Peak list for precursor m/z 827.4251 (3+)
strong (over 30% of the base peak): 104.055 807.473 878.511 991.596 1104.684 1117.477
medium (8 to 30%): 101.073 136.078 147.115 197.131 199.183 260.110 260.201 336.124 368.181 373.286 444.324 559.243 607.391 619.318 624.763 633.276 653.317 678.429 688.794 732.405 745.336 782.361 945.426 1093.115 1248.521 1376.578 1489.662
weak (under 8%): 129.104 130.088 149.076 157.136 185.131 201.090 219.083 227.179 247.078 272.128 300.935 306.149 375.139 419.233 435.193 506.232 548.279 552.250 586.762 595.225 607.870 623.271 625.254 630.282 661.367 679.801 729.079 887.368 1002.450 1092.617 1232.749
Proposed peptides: {"MVHN(+0.98)GIEYGDMQLIAEAYALLK": "95%"}
Molecular formula: C111H174N26O34S2
Calculated mass: 2479.2127 Da
Precursor error: +16.4 ppm
Explained intensity: 85%
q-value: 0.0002
From protein: 6-phosphogluconate dehydrogenase, decarboxylating (gndA, A0A1D2LDY5)
Taxon: Brochothrix thermosphacta
Neutral mass: 2479.253 Da
Residues whose order the peaks leave open: M1-H3, N4-I6
Interpreted peaks: 147.12 = y1 +K, 260.20 = y2 +L, 373.29 = y3 +L, 444.32 = y4 +A, 607.39 = y5 +Y, 678.43 = y6 +A, 807.47 = y7 +E, 878.51 = y8 +A, 991.60 = y9 +I, 1104.68 = y10 +L, 1232.75 = y11 +Q, 368.18 = b3 +MVH, 653.32 = b6 +N(+0.98)GI, 782.36 = b7 +E, 945.43 = b8 +Y, 1002.45 = b9 +G, 1117.48 = b10 +D, 559.24 = b10^2, 1248.52 = b11 +M, 624.76 = b11^2, 1376.58 = b12 +Q, 688.79 = b12^2, 1489.66 = b13 +L, 745.34 = b13^2, 129.10 = y1-H2O, 130.09 = y1-NH3, 607.87 = y11-H2O^2, 157.14 = IA-CO internal, 185.13 = IA internal, 199.18 = LI-CO internal, 201.09 = AE internal, 219.08 = DM-CO internal, 227.18 = LI internal, 247.08 = DM internal, 260.11 = MQ internal, 272.13 = AEA internal, 306.15 = AYA internal, 336.12 = YGD internal, 375.14 = DMQ internal, 419.23 = AYAL internal, 435.19 = AEAY internal, 101.07 = imm. Q, 104.06 = imm. M, 136.08 = imm. Y

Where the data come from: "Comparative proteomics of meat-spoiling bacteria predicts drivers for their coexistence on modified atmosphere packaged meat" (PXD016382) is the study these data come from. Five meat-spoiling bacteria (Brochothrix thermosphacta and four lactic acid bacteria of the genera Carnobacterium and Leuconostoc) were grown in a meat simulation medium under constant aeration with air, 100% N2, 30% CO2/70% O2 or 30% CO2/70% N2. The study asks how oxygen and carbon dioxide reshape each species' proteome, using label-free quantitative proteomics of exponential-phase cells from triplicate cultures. The sample: material: bacterial cells; medium: meat simulation medium; time: exponential growth phase. Proteins were proteolysed with trypsin. Fragment spectra were generated by HCD and measured on Q Exactive HF-X.